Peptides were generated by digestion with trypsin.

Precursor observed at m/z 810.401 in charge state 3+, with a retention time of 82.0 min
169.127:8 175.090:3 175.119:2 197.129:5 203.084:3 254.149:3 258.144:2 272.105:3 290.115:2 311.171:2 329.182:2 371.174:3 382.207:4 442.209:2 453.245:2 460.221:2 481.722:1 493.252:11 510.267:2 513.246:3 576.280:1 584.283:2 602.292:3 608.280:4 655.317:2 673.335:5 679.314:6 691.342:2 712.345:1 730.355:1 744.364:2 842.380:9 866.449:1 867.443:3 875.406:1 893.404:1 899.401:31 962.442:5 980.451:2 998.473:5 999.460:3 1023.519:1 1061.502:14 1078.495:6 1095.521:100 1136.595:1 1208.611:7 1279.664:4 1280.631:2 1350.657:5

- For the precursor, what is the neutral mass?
  2428.181 Da, calculated as (m/z − 1.00728) × 3.

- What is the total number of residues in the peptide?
  25 residues.

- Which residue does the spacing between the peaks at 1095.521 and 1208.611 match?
  The spacing of 113.090 matches leucine or isoleucine (L/I), whose residue mass is 113.084.

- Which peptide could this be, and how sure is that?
  1. MASVAAAAGYSVAALPVGYADFNGR - near certain

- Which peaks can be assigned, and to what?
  {"y1": 175.119, "y4": 493.252, "y5": 608.280, "y6": 679.314, "y7": 842.380, "y8": 899.401, "y9": 998.473, "y10": 1095.521, "y11": 1208.611, "b2": 203.084, "b3": 290.115, "b5": 460.221, "b7": 602.292, "b8": 673.335, "b9": 730.355, "b10": 893.404, "b11": 980.451, "y10-NH3": 1078.495, "b3-H2O": 272.105, "b4-H2O": 371.174, "b5-H2O": 442.209, "b6-H2O": 513.246, "b7-H2O": 584.283, "b8-H2O": 655.317, "b9-H2O": 712.345, "b10-H2O": 875.406, "b11-H2O": 962.442, "b12-H2O": 1061.502, "a2": 175.090, "internal PV": 197.129, "internal PVG": 254.149, "internal ASV": 258.144, "internal ASVA": 329.182}

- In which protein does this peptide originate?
  Amidase domain-containing protein (SMACR_07005, A0A8S8ZT19), residues 518 to 542.